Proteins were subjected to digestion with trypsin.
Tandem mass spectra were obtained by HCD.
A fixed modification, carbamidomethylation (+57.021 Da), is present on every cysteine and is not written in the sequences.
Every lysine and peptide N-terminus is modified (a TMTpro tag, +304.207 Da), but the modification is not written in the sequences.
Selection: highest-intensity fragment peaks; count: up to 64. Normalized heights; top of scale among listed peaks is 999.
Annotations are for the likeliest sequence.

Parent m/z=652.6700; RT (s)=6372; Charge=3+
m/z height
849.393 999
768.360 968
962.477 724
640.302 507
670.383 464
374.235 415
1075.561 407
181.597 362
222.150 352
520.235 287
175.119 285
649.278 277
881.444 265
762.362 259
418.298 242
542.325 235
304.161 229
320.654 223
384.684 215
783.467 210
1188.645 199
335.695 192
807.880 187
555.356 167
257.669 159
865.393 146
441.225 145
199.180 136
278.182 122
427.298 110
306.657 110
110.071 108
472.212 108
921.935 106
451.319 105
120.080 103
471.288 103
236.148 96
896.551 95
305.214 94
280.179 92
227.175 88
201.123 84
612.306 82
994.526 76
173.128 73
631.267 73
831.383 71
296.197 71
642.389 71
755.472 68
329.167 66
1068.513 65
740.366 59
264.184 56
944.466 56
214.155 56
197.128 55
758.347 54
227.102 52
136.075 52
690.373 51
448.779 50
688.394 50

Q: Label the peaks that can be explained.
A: internal-IS-CO (173.128); y1 (175.119); internal-IL-CO (199.180); internal-IS (201.123); internal-IL (227.175); y2 (304.161); cleaved tag (305.214); b2-H3PO4 (471.288); b1 (472.212); y4 (520.235); b3-H3PO4 (542.325); a3 (612.306); y5-H2O (631.267); b3 (640.302); y5 (649.278); b4-H3PO4 (670.383); a4 (740.366); y6 (762.362); b4 (768.360); b5-H3PO4 (783.467); y7-H2O (831.383); y7 (849.393); b5 (881.444); b6-H3PO4 (896.551); y8-H2O (944.466); y8 (962.477); b6 (994.526); y9 (1075.561); y10 (1188.645)

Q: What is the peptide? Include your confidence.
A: S(ph)PAQILISLESEER (confidence 0.99)

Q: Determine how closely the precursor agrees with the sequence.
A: The computed m/z is 652.6719; the error is therefore -2.8 ppm.

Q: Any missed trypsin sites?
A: No missed cleavages.

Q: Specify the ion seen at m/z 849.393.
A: The peak at m/z 849.393 is assigned to y7, which represents the last 7 residues (SLESEER), charge 1+.

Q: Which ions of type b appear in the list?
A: b1, b3, b4, b5 and b6.